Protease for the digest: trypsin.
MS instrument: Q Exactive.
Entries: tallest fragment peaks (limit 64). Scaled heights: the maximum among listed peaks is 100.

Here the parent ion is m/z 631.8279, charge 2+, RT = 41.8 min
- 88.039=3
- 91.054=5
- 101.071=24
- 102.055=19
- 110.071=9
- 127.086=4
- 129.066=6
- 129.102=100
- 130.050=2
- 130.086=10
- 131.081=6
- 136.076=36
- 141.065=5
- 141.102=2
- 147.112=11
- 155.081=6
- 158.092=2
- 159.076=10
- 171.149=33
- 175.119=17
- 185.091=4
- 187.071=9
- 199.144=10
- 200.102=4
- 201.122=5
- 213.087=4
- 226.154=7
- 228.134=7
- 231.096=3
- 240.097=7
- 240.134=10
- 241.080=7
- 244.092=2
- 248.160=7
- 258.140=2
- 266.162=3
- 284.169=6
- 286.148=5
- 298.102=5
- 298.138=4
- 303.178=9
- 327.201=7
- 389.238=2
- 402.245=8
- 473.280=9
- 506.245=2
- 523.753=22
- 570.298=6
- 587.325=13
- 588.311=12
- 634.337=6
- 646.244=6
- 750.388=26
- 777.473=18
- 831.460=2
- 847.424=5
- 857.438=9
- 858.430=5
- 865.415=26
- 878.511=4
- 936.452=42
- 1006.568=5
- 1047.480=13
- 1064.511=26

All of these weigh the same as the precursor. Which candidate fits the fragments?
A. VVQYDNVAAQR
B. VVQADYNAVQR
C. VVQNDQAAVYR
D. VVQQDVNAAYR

Best fit: B
Matches among the b and y ions: 6 for A, 11 for B, 5 for C and 6 for D.

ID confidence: very strong, 99%
What each peak is:
88.039,imm(D)
101.071,imm(Q)
136.076,imm(Y)
158.092,y1-NH3
159.076,AD-CO internal
171.149,a2
175.119,y1
187.071,AD internal
199.144,b2
200.102,QA internal
228.134,VQ internal
286.148,y2-NH3
303.178,y2
327.201,b3
402.245,y3
473.280,y4
523.753,y9-H2O++
570.298,y5-NH3
587.325,y5
750.388,y6
865.415,y7
936.452,y8
1047.480,y9-NH3
1064.511,y9